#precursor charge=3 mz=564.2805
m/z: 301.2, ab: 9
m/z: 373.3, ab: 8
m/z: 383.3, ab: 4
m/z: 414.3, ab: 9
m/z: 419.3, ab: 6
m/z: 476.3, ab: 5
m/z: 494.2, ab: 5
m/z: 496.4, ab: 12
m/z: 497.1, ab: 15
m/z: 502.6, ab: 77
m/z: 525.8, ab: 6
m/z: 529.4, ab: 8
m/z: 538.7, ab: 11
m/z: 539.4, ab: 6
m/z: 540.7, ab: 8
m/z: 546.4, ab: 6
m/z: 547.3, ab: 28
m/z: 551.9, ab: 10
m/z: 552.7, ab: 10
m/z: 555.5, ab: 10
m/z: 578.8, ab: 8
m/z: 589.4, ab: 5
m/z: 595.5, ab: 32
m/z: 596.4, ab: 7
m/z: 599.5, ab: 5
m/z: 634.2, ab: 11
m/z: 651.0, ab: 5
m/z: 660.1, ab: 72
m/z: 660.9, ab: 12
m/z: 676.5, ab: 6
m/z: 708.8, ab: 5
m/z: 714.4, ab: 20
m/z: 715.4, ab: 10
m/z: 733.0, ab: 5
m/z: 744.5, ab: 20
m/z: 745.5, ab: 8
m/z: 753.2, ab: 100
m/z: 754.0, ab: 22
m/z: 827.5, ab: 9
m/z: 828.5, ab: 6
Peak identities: 476.3 y4 | 589.4 y5 | 676.5 y6 | 538.7 y9++ | 595.5 y10++ | 660.1 y11++ | 753.2 y12++ | 502.6 y12+++ | 373.3 b3 | 551.9 b9++ | 651.0 y11-H2O++ | 599.5 b10-H2O++
ID: DAWEIDRESLELSK
Confidence: 99%
Calculated mass: 1689.8210 Da | Mass error: -0.8 ppm | Bond coverage: 7 of 13 | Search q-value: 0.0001 | Observed mass: 1689.820 Da

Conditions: Organism(s): Magallana gigas. The sample: material: gill mitochondria; extract: phosphoprotein-enriched mitochondrial proteins. Proteins were cut into peptides with trypsin. MS2 resolution: low (0.5 m/z tolerance).